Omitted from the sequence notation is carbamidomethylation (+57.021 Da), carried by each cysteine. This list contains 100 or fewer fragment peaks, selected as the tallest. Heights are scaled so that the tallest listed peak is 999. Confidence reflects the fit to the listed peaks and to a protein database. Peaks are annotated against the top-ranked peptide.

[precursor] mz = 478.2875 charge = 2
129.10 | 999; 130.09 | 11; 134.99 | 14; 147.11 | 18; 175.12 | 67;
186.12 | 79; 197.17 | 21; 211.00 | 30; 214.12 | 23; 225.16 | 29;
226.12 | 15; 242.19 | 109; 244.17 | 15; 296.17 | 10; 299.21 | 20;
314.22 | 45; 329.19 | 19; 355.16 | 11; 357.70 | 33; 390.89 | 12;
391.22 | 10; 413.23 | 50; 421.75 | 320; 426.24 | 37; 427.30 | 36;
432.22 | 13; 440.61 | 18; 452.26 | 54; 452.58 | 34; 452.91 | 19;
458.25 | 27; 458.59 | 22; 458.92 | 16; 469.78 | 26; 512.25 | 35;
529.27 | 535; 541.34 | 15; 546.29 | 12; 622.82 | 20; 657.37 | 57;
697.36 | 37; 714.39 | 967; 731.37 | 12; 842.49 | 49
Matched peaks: y1 +R = 175.12, y3 +QE = 432.22, y4 +P = 529.27, y5 +K = 657.37, y5++ = 329.19, y6 +G = 714.39, y6++ = 357.70, y7 +K = 842.49, y7++ = 421.75, b2 +LK = 242.19, b3 +G = 299.21, b4 +K = 427.30, y4-NH3 = 512.25, y6-NH3 = 697.36, y7-NH3++ = 413.23, b2-NH3 = 225.16, parent-NH3++ = 469.78, int. KG = 186.12, int. PQ = 226.12, int. KGK = 314.22, int. PQE = 355.16
Candidate: LKGKPQER
Confidence: 0.99
Modified residues: none | Theoretical neutral mass: 954.5611 Da | Precursor error: -0.6 ppm | Protein: Protein Niban 2 (NIBAN2, Q96TA1) | Order taken from the database: Q6-E7

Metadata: This one is from Homo sapiens. Recorded for this sample: strain: HCC1937; material: cells; extract: HLA class I bound peptides (immunoprecipitation); method: Q Exactive. Fragmentation = HCD.